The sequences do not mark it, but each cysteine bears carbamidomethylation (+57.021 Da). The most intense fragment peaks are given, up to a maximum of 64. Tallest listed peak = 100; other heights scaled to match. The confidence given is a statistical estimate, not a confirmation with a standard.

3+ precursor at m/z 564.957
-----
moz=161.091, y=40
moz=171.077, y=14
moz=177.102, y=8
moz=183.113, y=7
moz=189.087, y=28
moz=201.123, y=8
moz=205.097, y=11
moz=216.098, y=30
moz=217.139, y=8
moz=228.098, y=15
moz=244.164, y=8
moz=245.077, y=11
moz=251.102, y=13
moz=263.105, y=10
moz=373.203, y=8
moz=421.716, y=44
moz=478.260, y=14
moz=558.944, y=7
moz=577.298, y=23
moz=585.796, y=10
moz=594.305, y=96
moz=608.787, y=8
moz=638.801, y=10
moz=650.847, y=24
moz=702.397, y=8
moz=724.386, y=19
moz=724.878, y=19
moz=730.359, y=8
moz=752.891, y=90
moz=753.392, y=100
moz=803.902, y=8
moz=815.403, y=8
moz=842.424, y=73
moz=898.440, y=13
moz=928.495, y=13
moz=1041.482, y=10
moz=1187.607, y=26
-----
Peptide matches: {"STGFIPIREDFGPEK": "90%"}
Mods: none
Elemental formula: C77H117N19O24
Matched intensity: 63%
Cleavages seen: 6 of 14
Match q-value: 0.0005
Assigned peaks: 373.203 (y3+); 577.298 (y5+); 1187.607 (y10+); 594.305 (y10++); 650.847 (y11++); 724.386 (y12++); 752.891 (y13++); 189.087 (b2+); 585.796 (y10-NH3++); 171.077 (b2-H2O+); 228.098 (b3-H2O+); 161.091 (a2+); 177.102 (int GF-CO); 205.097 (int GF); 245.077 (int ED); 263.105 (int DF); 753.392 (y13++ isotope)

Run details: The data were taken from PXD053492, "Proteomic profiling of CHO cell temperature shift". The sample was taken from Cricetulus griseus. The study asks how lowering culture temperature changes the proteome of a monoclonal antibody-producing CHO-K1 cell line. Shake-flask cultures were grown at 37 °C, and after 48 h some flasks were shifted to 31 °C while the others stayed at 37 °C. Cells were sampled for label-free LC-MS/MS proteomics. Digestion: trypsin. Spectra were acquired by HCD fragmentation; the instrument was Orbitrap Eclipse.